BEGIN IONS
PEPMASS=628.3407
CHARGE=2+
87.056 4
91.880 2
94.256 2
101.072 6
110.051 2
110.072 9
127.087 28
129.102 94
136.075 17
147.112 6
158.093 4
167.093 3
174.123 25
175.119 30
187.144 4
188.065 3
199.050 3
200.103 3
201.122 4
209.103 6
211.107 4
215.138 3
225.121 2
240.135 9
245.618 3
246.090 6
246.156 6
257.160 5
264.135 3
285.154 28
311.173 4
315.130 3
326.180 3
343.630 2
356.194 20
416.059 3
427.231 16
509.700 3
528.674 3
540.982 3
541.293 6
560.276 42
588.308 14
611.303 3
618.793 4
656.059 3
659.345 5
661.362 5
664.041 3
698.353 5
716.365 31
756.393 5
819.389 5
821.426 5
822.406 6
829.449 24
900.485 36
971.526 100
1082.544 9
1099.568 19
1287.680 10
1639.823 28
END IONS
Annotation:
175.119 → y1+ +R
588.308 → y5+
716.365 → y6+ +Q
829.449 → y7+ +I
900.485 → y8+ +A
971.526 → y9+ +A
1099.568 → y10+ +Q
285.154 → b2+ +[Carbamidomethyl]-VQ
356.194 → b3+ +A
427.231 → b4+ +A
158.093 → y1-NH3+
698.353 → y6-H2O+
1082.544 → y10-NH3+
541.293 → y10-H2O++
129.102 → a1+
257.160 → a2+
200.103 → internal QA
315.130 → internal QGE
101.072 → Imm-Q
Candidates, best first:
* [Carbamidomethyl]-VQAAIQGEQVR, 90%
Molecular formula: C52H90N18O18
Theoretical neutral mass: 1254.6680 Da
Error: -1.0 ppm
Share of listed intensity explained: 60%
Bonds covered: 7 of 10
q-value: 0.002
From protein: Cyclic di-GMP-binding protein PA4395 (PA4395, Q9HW11)
Location: 117-127
Taxon: Pseudomonas aeruginosa
Neutral mass: 1254.667 Da
Residues the ladder does not order: G7-V10

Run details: Species sampled: Pseudomonas aeruginosa BWHPSA046. Experimental condition: strain: PAO1; material: total cell lysate; extract: streptavidin enrichment of desthiobiotin-clicked proteins. Protease for the digest: trypsin. MS/MS acquired on Q Exactive Plus. Processing: isotope clusters collapsed and converted to charge 1; other peaks left as measured.